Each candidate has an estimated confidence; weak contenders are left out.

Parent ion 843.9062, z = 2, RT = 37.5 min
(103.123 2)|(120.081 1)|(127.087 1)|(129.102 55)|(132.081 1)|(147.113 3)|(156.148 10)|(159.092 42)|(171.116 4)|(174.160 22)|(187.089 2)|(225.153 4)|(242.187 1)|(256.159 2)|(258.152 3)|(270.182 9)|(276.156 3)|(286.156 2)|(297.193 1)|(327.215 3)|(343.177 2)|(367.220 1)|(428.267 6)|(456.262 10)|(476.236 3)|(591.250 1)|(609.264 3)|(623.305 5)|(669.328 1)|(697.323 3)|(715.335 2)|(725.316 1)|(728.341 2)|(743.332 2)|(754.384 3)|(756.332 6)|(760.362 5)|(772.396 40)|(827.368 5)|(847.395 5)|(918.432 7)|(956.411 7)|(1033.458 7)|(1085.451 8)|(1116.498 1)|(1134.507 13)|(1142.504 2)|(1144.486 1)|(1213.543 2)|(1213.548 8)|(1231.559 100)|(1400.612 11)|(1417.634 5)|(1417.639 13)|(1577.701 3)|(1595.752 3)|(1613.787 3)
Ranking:
* LGVWPTDASHFAEEK (0.99)
Modifications: none | Chemical formula: C77H111N19O24 | Calculated monoisotopic mass: 1685.8049 Da | Precursor error: -4.2 ppm | Backbone bonds with an ion: 11 of 14 | Observed mass: 1685.798 Da | Cleavage: one end was not made by the enzyme
Identified fragments:
mz,ion
120.081,immonium F
129.102,y1-H2O+
147.113,y1+
159.092,immonium W
242.187,a3+
270.182,b3+
276.156,y2+
286.156,internal VW
343.177,internal GVW
428.267,a4+
456.262,b4+
476.236,y4+
609.264,internal PTDASH
623.305,y5+
743.332,y6-NH3+
760.362,y6+
847.395,y7+
918.432,y8+
1033.458,y9+
1116.498,y10-H2O+
1134.507,y10+
1213.548,y11-H2O+
1231.559,y11+
1400.612,y12-NH3+
1417.639,y12+

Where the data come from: Proteins were cut into peptides with trypsin.